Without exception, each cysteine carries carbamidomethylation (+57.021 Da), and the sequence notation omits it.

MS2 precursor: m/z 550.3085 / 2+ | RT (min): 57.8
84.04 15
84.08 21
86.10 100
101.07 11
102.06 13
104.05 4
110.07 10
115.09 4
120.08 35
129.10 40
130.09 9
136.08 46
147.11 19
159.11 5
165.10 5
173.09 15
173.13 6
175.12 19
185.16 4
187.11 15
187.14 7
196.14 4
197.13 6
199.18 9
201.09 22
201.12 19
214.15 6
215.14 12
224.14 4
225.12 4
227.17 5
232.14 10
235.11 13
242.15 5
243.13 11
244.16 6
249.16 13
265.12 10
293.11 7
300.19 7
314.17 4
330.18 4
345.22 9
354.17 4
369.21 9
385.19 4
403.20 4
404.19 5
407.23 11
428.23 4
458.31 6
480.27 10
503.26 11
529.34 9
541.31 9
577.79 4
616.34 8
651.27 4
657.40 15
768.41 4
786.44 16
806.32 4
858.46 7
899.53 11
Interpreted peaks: {"175.12": "y1", "345.22": "y3", "458.31": "y4", "529.34": "y5", "657.40": "y6", "786.44": "y7", "899.53": "y8", "201.09": "b2", "314.17": "b3", "173.09": "a2", "541.31": "parent-H2O^2+", "242.15": "internal ALG", "84.04": "imm E-H2O", "86.10": "imm L/I", "101.07": "imm Q", "102.06": "imm E"}
Sequence: AELEQALGIR (confident, 99%)
Modifications: none | Calculated mass: 1098.6033 Da | Precursor mass error: -0.8 ppm | Explained intensity: 37% | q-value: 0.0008 | Protein: DM2 domain-containing protein (100116950, A0A7M7LLG0) | Taxon: Nasonia vitripennis | Order taken from the database: A1-E2, G8-I9

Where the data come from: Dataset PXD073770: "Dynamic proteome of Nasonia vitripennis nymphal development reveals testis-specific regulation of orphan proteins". The analysed material came from Nasonia vitripennis. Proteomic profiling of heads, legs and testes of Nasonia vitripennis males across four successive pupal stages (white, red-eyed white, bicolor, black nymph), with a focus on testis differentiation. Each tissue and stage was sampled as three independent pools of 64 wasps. The proteins were cleaved with trypsin. What were the spectra measured on? Q Exactive HF.